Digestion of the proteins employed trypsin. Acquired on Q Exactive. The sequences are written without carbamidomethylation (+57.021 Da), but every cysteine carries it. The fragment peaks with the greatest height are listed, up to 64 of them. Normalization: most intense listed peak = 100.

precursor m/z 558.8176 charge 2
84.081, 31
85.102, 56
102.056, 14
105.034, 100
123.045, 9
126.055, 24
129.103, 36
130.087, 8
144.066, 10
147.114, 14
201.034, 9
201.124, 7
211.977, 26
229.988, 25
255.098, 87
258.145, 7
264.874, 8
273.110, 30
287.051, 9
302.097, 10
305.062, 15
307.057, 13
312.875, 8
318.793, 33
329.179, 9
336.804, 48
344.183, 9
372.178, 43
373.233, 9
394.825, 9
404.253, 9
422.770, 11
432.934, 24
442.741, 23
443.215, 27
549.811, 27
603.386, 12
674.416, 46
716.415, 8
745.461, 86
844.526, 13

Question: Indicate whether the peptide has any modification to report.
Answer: Yes, it bears acetylation on the N-terminus.

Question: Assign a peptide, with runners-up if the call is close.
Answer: [Acetyl]-TEVAAAKKEK [0.99]

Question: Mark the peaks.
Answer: 147.114 (y1), 404.253 (y3), 603.386 (y5), 674.416 (y6), 745.461 (y7), 373.233 (y7(2+)), 844.526 (y8), 422.770 (y8(2+)), 144.066 (b1), 273.110 (b2), 372.178 (b3), 443.215 (b4), 129.103 (y1-H2O), 130.087 (y1-NH3), 258.145 (y2-H2O), 255.098 (b2-H2O), 344.183 (a3), 549.811 (precursor-H2O(2+)), 84.081 (imm(K-NH3)), 102.056 (imm(E))